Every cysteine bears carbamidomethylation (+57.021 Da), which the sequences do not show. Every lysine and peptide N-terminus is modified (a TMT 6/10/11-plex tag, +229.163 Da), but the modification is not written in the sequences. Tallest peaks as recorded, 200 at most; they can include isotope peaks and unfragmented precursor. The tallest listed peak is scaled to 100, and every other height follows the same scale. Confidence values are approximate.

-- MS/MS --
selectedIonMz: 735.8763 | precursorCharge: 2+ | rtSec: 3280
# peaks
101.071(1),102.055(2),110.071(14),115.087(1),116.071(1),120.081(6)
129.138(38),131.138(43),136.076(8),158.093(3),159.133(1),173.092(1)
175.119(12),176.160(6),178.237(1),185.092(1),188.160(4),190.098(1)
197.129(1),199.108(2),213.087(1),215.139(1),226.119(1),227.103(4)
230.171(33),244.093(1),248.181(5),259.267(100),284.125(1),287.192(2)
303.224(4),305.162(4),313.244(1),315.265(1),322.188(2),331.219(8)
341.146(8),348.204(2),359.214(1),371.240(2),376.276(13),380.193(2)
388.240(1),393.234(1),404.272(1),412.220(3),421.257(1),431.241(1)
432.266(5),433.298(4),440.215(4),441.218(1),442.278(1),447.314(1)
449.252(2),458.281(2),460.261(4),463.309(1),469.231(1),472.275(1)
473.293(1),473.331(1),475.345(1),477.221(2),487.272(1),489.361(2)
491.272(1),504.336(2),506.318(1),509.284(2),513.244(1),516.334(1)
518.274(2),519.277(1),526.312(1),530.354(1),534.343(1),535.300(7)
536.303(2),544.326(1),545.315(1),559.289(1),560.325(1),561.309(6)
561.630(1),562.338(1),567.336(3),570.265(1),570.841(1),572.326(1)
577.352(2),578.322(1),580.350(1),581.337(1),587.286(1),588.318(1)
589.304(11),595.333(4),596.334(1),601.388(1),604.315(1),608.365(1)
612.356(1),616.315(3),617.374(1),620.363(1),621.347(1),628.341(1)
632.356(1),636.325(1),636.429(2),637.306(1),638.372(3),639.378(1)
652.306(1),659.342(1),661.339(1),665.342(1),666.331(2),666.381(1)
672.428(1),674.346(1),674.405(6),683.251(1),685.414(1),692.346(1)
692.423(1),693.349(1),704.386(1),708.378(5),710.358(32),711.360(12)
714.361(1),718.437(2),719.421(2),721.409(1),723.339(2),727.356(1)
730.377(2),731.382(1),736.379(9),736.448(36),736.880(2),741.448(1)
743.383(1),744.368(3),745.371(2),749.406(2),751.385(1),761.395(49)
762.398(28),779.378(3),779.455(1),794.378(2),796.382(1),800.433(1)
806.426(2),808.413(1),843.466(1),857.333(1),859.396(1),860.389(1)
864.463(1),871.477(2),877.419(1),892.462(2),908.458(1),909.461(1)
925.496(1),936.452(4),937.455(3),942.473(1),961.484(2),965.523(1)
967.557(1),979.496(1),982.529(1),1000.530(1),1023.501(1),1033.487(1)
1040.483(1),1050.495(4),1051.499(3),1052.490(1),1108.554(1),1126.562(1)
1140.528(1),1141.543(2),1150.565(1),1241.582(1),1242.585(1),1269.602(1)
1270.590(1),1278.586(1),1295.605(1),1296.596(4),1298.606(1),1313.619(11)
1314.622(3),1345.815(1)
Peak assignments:
  175.119 y1
  322.188 y2
  421.257 y3
  535.300 y4
  761.395 y6
  1140.528 y9
  331.219 b1
  432.266 b2
  595.333 b3
  710.358 b4
  936.452 b6
  1050.495 b7
  158.093 y1-NH3
  305.162 y2-NH3
  518.274 y4-NH3
  743.383 y6-H2O
  744.368 y6-NH3
  859.396 y7-NH3
  692.346 b4-H2O
  303.224 a1
  404.272 a2
  567.336 a3
  908.458 a6
  727.356 precursor-NH3^2
  341.146 int. PEN
  440.215 int. PENV
  587.286 int. PENVF
  102.055 immonium E
  120.081 immonium F
  136.076 immonium Y
  230.171 intact tag
  129.138 reporter
  131.138 reporter
  441.218 int. PENV iso1
  519.277 y4-NH3 iso1
  536.303 y4 iso1
  596.334 b3 iso1
  693.349 b4-H2O iso1
  711.360 b4 iso1
  745.371 y6-NH3 iso1
  762.398 y6 iso1
  909.461 a6 iso1
  937.455 b6 iso1
  1051.499 b7 iso1
Best hit: TTYDPENVFR (secure, 99%)
Error: +1.8 ppm | Intensity explained: 47%

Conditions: Taxonomy: Bacillus subtilis PY79. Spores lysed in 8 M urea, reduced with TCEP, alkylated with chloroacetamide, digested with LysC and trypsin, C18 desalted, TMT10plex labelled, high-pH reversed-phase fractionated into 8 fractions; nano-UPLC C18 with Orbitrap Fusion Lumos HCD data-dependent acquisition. The protein sample was treated with trypsin for digestion.